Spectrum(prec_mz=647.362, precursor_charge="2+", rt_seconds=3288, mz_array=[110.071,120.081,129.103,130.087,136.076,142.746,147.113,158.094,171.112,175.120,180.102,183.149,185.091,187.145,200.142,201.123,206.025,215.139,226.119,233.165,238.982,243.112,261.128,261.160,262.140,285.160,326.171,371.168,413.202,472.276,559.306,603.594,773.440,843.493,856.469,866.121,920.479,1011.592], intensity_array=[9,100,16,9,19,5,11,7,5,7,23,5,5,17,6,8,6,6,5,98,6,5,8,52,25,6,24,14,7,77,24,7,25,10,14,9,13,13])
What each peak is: imm. F (120.081), y1-H2O (129.103), y1-NH3 (130.087), y1 (147.113), int(SP) (185.091), int(TL-CO) (187.145), int(LS) (201.123), int(TL) (215.139), a2 (233.165), int(IM[+15.9949]) (261.128), b2 (261.160), y2 (262.140), int(PID) (326.171), int(SPID) (413.202), y4 (472.276), y5 (559.306), y7 (773.440), y8 (920.479)
Top candidate: IFIM[+15.9949]TLSPIDK
Assignment confidence: 65%
Other contenders: IFIM[+15.9949]TLSPLDK [30%]

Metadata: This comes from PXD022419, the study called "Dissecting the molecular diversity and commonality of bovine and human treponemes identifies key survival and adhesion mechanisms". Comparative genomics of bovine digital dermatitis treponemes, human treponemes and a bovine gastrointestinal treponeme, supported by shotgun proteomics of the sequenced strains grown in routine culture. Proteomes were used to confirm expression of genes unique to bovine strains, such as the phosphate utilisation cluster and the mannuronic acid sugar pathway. Proteins were cut into peptides with trypsin. Note that the instrument was Q Exactive.